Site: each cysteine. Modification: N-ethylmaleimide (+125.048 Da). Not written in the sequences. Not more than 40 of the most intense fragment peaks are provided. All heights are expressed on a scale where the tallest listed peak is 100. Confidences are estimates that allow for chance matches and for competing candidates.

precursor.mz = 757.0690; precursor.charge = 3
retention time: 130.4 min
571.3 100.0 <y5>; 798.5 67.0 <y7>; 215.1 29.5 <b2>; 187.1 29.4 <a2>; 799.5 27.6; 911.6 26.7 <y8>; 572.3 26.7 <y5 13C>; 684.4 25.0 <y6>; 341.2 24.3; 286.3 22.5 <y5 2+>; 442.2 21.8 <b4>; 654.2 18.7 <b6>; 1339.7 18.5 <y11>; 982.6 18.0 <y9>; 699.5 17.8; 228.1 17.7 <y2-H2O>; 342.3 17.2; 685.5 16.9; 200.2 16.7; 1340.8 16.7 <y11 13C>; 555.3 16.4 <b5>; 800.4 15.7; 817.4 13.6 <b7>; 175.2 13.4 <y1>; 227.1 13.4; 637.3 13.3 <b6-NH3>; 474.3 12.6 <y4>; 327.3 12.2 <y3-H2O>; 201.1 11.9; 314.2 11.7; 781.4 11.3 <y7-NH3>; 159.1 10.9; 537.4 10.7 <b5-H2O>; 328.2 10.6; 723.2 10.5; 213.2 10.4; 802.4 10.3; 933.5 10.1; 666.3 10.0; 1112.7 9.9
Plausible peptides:
1. DVLNLVYLCEALNLPEVAR [firm]
Modified residues: only the fixed ones
Formula: C102H165N25O31S
Calculated mass: 2268.1824 Da
Mass error: +1.2 ppm
Matched intensity: 68%
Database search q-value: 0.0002
Neutral mass: 2268.185 Da
Order taken from the database: D1-V2, L3-N4, C9-E10, E16-A18

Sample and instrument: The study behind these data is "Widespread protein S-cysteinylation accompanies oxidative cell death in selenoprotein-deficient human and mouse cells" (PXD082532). The study's record names Homo sapiens and Mus musculus. The study asks whether disrupting selenocysteine metabolism upstream of GPX4 drives oxidative cell death, measuring protein S-cysteinylation. PSTK-knockout human HT-1080 cells and Txnrd1-knockout mouse Pfa1 cells were treated with or without buthionine sulfoximine to deplete glutathione, in the presence of liproxstatin-1, and cysteinylated, NEM-capped and unmodified cysteines were quantified in the same run. Sample conditions: extract: in-gel tryptic digest. Peptides were generated by digestion with trypsin. Mass spectrometer: Orbitrap Fusion Lumos. Fragmentation method: HCD. Fragment m/z values are accurate only to about 0.5.